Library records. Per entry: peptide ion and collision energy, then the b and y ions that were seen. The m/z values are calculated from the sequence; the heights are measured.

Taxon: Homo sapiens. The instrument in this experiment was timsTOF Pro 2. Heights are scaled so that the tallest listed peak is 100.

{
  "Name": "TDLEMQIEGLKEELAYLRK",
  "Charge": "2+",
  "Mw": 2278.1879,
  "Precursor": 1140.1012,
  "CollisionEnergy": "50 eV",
  "moz": [459.209, 650.398, 718.308, 960.434, 1130.540],
  "ab": [43, 100, 21, 62, 91],
  "ann": ["b4", "y5", "b6", "b8", "b10"]
}

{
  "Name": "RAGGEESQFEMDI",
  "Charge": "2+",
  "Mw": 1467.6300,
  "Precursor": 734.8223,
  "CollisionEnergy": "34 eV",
  "moz": [247.129, 342.188, 378.169, 471.231, 600.274, 654.280, 687.306, 815.364, 962.433, 1091.475, 1222.516, 1337.543],
  "ab": [100, 39, 48, 63, 79, 22, 42, 59, 68, 54, 32, 52],
  "ann": ["y2", "b4", "y3", "b5", "b6", "y5", "b7", "b8", "b9", "b10", "b11", "b12"]
}

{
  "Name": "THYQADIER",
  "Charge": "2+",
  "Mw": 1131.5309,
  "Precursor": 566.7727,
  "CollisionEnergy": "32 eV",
  "moz": [239.114, 402.177, 417.246, 530.236, 532.273, 603.310, 731.368, 894.432],
  "ab": [57, 65, 100, 51, 38, 61, 50, 48],
  "ann": ["b2", "b3", "y3", "b4", "y4", "y5", "y6", "y7"]
}

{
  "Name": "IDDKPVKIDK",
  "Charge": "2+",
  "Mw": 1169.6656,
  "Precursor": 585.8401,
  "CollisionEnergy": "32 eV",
  "moz": [262.140, 344.145, 375.224, 569.293, 699.440, 796.456, 909.540, 942.562, 1024.567],
  "ab": [57, 11, 66, 66, 100, 30, 19, 39, 56],
  "ann": ["y2", "b3", "y3", "b5", "y6", "b7", "b8", "y8", "b9"]
}

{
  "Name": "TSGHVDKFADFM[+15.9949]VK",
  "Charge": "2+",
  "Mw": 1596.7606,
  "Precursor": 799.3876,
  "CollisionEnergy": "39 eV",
  "moz": [246.181, 383.167, 393.217, 482.236, 540.285, 597.263, 725.358, 726.349, 872.426, 873.417, 943.463, 1001.512, 1058.490, 1116.539, 1205.559, 1215.608, 1352.594],
  "ab": [23, 79, 30, 38, 70, 69, 49, 100, 47, 26, 10, 21, 55, 10, 21, 66, 10],
  "ann": ["y2", "b4", "y3", "b5", "y4", "b6", "b7", "y6", "b8", "y7", "b9", "y8", "b10", "y9", "b11", "y10", "b12"]
}

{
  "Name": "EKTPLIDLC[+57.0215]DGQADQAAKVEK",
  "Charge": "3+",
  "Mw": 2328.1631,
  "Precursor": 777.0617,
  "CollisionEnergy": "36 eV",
  "moz": [258.145, 359.193, 375.224, 387.229, 503.319, 572.801, 574.356, 593.295, 645.393, 682.413, 710.330, 773.452, 824.386, 880.928, 888.479, 937.470, 959.516, 977.981, 985.996, 1027.515, 1036.520, 1087.574, 1419.653],
  "ab": [100, 65, 37, 39, 87, 37, 9, 39, 45, 10, 9, 39, 45, 21, 22, 10, 37, 12, 60, 37, 78, 8, 21],
  "ann": ["b2", "b3", "y3", "y7²⁺", "y4", "y11²⁺", "y5", "b10²⁺", "y6", "b6", "y13²⁺", "y7", "y15²⁺", "y16²⁺", "y8", "y17²⁺", "y9", "b18²⁺", "y18²⁺", "b19²⁺", "y19²⁺", "y10", "y13"]
}

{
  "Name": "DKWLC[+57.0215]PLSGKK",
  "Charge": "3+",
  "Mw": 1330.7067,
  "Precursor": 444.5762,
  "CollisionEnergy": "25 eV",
  "moz": [244.129, 275.208, 315.203, 332.229, 395.218, 400.692, 419.261, 430.208, 529.260, 532.345, 543.293, 544.800, 629.398, 703.323, 789.429, 800.376],
  "ab": [32, 29, 56, 25, 100, 31, 25, 54, 13, 98, 62, 52, 51, 29, 26, 28],
  "ann": ["b2", "y2", "y6²⁺", "y3", "y7²⁺", "b6²⁺", "y4", "b3", "b9²⁺", "y5", "b4", "y9²⁺", "y6", "b5", "y7", "b6"]
}